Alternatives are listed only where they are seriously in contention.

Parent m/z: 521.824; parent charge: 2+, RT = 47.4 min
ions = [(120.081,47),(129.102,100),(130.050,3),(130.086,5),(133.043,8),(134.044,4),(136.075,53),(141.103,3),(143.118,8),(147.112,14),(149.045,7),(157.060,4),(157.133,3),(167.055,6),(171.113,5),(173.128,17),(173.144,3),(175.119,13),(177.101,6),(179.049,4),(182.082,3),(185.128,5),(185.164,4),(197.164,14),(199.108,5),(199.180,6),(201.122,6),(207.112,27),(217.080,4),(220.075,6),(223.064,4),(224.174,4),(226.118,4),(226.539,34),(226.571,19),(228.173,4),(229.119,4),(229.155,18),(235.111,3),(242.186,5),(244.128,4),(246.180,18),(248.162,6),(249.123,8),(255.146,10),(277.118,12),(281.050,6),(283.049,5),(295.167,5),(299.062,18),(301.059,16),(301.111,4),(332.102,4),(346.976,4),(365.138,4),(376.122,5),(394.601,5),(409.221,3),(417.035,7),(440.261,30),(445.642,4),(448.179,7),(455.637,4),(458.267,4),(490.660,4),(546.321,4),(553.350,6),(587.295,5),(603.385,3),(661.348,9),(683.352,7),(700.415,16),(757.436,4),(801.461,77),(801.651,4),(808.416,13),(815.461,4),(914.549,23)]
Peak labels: 175.119: y1, 440.261: y4, 553.350: y5, 700.415: y6, 801.461: y7, 914.549: y8, 242.186: b2, 603.385: b5, 255.146: y2-NH3, 224.174: b2-H2O, 120.081: immonium F
Match: KITFLPAPR, almost certain, 99%
Molecular formula: C50H83N13O11
Monoisotopic mass: 1041.6335 Da
Matched intensity: 27%
Cleavages seen: 6 of 8
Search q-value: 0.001
Neutral mass: 1041.633 Da
Order not shown by the fragments: P6-P8

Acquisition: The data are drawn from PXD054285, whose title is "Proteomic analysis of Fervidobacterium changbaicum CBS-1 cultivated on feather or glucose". This sample is of Fervidobacterium changbaicum origin. The sample: strain: CBS-1; genome: CP026721. The protease here was trypsin. Data were collected on Orbitrap Exploris 480.